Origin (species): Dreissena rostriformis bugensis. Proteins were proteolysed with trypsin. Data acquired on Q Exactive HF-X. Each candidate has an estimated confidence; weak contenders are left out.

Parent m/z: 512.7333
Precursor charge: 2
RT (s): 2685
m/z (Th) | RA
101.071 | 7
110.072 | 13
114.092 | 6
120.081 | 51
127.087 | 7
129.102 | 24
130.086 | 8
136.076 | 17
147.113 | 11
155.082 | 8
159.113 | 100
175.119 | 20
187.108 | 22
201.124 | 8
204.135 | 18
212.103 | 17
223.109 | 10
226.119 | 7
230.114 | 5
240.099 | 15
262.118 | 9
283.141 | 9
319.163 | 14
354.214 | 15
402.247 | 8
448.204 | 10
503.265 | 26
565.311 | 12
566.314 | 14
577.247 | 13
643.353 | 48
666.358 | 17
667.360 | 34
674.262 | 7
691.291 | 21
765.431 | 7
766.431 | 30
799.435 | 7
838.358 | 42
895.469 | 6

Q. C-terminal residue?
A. Lysine (K).

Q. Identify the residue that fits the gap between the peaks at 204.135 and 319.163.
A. Gap 115.028: aspartate (D), residue mass 115.027.

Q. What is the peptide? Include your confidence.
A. SVFNEEDGK (very high)

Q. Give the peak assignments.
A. immonium F = 120.081; y1-H2O = 129.102; y1-NH3 = 130.086; y1 = 147.113; a2 = 159.113; b2 = 187.108; y2 = 204.135; internal-FN = 262.118; y3 = 319.163; y4 = 448.204; y5 = 577.247; y6-NH3 = 674.262; y6 = 691.291; y7 = 838.358